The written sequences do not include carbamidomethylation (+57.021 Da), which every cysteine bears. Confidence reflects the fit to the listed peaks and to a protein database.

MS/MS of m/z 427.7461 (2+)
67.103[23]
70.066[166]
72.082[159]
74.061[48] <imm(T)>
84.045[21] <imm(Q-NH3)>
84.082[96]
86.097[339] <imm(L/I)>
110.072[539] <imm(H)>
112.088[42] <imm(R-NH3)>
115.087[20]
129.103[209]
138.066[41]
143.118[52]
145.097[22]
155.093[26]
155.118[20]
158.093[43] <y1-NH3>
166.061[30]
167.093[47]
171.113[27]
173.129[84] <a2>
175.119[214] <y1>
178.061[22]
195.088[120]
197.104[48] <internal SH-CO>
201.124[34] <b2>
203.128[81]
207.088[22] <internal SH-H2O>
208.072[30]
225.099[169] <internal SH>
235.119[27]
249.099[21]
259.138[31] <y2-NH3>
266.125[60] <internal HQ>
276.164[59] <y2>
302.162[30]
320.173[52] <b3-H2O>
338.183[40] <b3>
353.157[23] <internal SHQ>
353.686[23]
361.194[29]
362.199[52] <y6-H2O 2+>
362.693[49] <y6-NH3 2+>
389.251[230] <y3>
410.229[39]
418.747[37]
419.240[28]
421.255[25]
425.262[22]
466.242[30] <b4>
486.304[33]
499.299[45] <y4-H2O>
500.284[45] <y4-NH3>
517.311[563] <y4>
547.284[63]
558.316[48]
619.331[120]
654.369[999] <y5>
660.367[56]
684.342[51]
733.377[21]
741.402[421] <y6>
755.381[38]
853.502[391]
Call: LSHQITR
Certainty: 0.99
PTMs: none
Elemental formula: C36H63N13O11
Theoretical neutral mass: 853.4770 Da
Precursor error: +0.8 ppm
Intensity explained: 65%
Taxon: Streptomyces rimosus
Observed mass: 853.478 Da
Order taken from the database: none

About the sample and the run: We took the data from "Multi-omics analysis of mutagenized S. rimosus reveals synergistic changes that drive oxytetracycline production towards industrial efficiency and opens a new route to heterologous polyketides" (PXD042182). Sample species: Streptomyces rimosus subsp. rimosus. Sample details: material: cells. Protease used: trypsin. Data were collected on Q Exactive HF. Multiply charged fragments may be listed at their singly charged m/z, since the data were charge-deconvoluted.